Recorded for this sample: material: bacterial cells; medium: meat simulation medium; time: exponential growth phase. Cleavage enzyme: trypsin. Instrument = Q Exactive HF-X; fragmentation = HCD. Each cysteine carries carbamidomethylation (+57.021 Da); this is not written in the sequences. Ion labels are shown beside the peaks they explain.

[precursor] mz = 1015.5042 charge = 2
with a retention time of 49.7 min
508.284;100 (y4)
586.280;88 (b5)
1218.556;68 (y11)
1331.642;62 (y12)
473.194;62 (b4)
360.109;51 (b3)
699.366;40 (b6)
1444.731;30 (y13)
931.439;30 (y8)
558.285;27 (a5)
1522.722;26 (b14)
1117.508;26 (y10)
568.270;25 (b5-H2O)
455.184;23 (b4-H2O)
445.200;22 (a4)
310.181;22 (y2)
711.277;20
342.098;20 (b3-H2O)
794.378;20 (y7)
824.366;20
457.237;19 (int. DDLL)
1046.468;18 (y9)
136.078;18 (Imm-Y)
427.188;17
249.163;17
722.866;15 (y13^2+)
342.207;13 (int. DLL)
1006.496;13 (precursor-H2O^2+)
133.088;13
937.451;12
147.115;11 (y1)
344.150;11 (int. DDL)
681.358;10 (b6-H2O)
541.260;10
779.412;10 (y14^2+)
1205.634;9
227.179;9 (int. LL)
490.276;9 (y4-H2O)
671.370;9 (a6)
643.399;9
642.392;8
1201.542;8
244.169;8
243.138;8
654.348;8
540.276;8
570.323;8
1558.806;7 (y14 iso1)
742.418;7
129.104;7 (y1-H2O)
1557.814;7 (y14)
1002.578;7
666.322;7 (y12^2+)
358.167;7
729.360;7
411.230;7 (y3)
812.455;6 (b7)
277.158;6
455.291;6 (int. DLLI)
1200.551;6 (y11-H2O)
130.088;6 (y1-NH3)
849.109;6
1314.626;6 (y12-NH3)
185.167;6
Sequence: EDDLLIITADHGNDPTYK
Estimated confidence: secure, 99%
Calculated monoisotopic mass: 2028.9640 Da; Precursor error: +14.7 ppm; Explained intensity: 81%; Cleavages seen: 13 of 17; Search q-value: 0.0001; Protein match: Phosphopentomutase (deoB, A0A1D2KBN2); Residues: 320-337; Protein's organism: Brochothrix thermosphacta; Measured neutral mass: 2028.994 Da; Order not fixed by the main ion series: E1-D3, G12-D14